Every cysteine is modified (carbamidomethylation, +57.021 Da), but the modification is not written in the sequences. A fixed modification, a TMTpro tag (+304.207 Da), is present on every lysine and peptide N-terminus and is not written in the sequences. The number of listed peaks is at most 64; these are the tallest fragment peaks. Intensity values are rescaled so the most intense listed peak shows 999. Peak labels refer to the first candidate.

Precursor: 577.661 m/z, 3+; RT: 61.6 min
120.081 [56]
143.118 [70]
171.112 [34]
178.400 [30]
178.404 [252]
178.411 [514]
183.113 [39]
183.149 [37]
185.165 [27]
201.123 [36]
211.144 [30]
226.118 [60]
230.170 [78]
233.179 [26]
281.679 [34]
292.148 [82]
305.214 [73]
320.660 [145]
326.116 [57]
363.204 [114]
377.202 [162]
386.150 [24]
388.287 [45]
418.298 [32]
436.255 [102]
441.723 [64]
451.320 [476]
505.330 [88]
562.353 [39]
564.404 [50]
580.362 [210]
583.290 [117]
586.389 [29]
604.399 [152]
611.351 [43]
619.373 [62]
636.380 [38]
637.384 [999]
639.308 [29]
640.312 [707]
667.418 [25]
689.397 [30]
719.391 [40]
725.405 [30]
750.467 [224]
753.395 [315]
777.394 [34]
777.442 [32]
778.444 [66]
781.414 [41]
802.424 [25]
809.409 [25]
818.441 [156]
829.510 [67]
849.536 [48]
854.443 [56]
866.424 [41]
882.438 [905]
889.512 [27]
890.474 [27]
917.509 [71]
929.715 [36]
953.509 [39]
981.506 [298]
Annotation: 451.320 = y1 | 580.362 = y2 | 637.384 = y3 | 750.467 = y4 | 849.536 = y5 | 436.255 = b1 | 583.290 = b2 | 640.312 = b3 | 753.395 = b4 | 882.438 = b5 | 981.506 = b6 | 562.353 = y2-18 | 281.679 = y2-18^2+ | 619.373 = y3-18 | 689.397 = b4-64 | 818.441 = b5-64 | 917.509 = b6-64 | 725.405 = a4 | 854.443 = a5 | 953.509 = a6 | 143.118 = internal GL-28 | 171.112 = internal GL | 305.214 = tag ion
Best match: MM(ox)GLEVLGEK - 0.95
Chemical formula: C63[13C]14H133N13[15N]4O22S2
Calculated mass: 1729.9604 Da
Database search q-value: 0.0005
Protein match: RNA cytosine C(5)-methyltransferase NSUN2 (NSUN2, Q08J23)
Residues: 701-710
Protein's organism: Homo sapiens
Residues whose order the peaks leave open: none

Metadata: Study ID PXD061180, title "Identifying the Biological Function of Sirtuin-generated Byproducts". Source organism: Homo sapiens. Sample conditions: strain: HCT116; material: cell lysate; extract: soluble fraction after 48-58 °C heat gradient; multiplexed treatments: water control, O-acetyl-ADP-ribose, ADP-ribose, nicotinamide, NAD, AMP (1 mM each). Enzyme used for proteolysis: trypsin. MS2 spectra: HCD, acquired on Orbitrap Fusion Lumos.